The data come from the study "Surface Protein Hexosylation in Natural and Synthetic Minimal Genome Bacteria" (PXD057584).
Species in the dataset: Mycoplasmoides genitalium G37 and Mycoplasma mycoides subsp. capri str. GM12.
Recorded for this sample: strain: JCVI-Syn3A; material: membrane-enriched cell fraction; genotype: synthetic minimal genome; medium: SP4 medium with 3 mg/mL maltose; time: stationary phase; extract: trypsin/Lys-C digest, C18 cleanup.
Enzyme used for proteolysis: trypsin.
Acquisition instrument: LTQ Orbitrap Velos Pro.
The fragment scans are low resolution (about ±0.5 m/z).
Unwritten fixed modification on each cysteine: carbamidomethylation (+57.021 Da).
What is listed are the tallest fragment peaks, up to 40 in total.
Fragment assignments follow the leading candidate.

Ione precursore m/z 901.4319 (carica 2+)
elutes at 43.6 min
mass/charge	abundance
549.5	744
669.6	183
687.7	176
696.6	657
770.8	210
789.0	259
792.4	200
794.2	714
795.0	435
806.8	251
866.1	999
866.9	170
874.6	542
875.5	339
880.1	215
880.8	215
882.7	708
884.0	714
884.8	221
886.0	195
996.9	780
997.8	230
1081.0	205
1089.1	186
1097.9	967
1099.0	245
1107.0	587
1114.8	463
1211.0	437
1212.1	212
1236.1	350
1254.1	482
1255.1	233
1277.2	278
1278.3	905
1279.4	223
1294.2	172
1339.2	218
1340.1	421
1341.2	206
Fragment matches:
- y5, 549.5
- y6, 696.6
- y7, 882.7
- y8, 996.9
- y9, 1097.9
- y10, 1211.0
- b7, 806.8
- b9, 1107.0
- b10, 1254.1
- b6-H2O, 687.7
- y8 M+1, 997.8
- y9 M+1, 1099.0
- y10 M+1, 1212.1
- b10 M+1, 1255.1
First choice: TTFLELTNWFGCQGK
Reliability: confident
Lower-ranked matches: -
Elemental formula: C82H120N20O24S
Share of listed intensity explained: 42%
Backbone bonds with an ion: 6 of 14
Precursor neutral mass: 1800.849 Da
Order not fixed by the main ion series: T1-E5, G11-K15